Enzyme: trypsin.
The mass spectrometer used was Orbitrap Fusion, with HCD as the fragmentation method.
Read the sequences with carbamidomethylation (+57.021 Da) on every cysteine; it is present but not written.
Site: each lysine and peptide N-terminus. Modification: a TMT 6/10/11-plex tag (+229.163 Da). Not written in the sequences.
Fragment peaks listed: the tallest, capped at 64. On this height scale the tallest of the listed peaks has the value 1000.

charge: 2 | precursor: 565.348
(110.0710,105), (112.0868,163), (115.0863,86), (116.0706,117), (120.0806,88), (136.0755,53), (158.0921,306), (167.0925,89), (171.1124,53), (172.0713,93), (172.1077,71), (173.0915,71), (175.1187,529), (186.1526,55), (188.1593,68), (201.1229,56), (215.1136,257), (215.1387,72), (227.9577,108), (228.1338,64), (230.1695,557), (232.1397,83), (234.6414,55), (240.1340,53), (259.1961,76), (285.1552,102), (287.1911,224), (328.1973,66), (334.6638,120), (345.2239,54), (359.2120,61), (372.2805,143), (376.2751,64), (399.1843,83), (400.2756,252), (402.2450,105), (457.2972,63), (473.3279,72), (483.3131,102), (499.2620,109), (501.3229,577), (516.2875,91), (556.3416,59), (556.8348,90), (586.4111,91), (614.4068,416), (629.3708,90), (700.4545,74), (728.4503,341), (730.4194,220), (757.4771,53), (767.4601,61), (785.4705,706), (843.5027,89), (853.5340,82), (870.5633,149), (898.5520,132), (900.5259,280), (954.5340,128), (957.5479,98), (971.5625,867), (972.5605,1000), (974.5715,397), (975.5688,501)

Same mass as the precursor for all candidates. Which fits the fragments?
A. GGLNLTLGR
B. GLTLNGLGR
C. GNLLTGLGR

Candidate B, GLTLNGLGR. A count of matched b and y ions gives 8 for A, 15 for B and 9 for C.

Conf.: confident, 99%
Assigned peaks: imm R-17 (112.09) | y1-17 (158.09) | internal-GL (171.11) | internal-NG (172.07) | y1 (175.12) | y2-17 (215.11) | internal-LT (215.14) | internal-LN (228.13) | whole tag (230.17) | y2 (232.14) | a1 (259.20) | internal-LNG (285.16) | b1 (287.19) | y3-17 (328.20) | y3 (345.22) | a2 (372.28) | b2 (400.28) | y4 (402.25) | a3 (473.33) | b3-18 (483.31) | y5-17 (499.26) | b3 (501.32) | y5 (516.29) | prec-18(2+) (556.34) | prec-17(2+) (556.83) | a4 (586.41) | b4 (614.41) | y6 (629.37) | a5 (700.45) | b5 (728.45) | y7 (730.42) | a6 (757.48) | b6-18 (767.46) | b6 (785.47) | y8 (843.50) | a7 (870.56) | b7 (898.55)